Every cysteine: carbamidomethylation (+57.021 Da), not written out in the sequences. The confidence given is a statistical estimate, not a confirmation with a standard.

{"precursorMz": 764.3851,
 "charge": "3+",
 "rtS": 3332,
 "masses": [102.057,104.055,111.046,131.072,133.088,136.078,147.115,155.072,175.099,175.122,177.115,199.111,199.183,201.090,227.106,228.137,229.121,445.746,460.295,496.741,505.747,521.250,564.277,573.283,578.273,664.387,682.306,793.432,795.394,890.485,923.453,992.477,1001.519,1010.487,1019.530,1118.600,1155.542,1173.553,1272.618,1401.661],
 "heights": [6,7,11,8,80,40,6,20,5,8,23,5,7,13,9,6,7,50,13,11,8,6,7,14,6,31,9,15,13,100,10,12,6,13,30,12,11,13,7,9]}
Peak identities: y1 +R = 175.122, y4 +SVV = 460.295, y6 +GF = 664.387, y7 +E = 793.432, y8 +P = 890.485, y8^2 = 445.746, y9 +E = 1019.530, y10 +V = 1118.600, b7 = 682.306, b8 +I = 795.394, b9 +Q = 923.453, b10 +S = 1010.487, b10^2 = 505.747, b11 +Y = 1173.553, b12 +V = 1272.618, b13 +E = 1401.661, y9-H2O = 1001.519, b10-H2O = 992.477, b10-H2O^2 = 496.741, b11-H2O = 1155.542, b11-H2O^2 = 578.273, internal EP-CO = 199.111, internal EP = 227.106, internal DI = 229.121, immonium E = 102.057, immonium M = 104.055, immonium Y = 136.078
Proposed peptide: MGDIGHAIQSYVEPEGFSVVR
Posterior probability: 99%
Formula: C101H155N27O32S; Monoisotopic mass: 2290.1052 Da; Error: +12.3 ppm; Intensity explained: 69%; Backbone bonds with an ion: 11 of 20; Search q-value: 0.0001; Precursor neutral mass: 2290.133 Da; Residues whose order the peaks leave open: M1-A7, G16-F17, S18-V20

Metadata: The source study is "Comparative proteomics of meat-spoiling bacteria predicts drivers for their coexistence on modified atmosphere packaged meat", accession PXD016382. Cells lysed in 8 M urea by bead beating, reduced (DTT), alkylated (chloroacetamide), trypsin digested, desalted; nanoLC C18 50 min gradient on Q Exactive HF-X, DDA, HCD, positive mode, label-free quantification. Experimental condition: material: bacterial cells; medium: meat simulation medium; time: exponential growth phase. For digestion, trypsin was used. Instrument used: Q Exactive HF-X. Fragmentation used: HCD.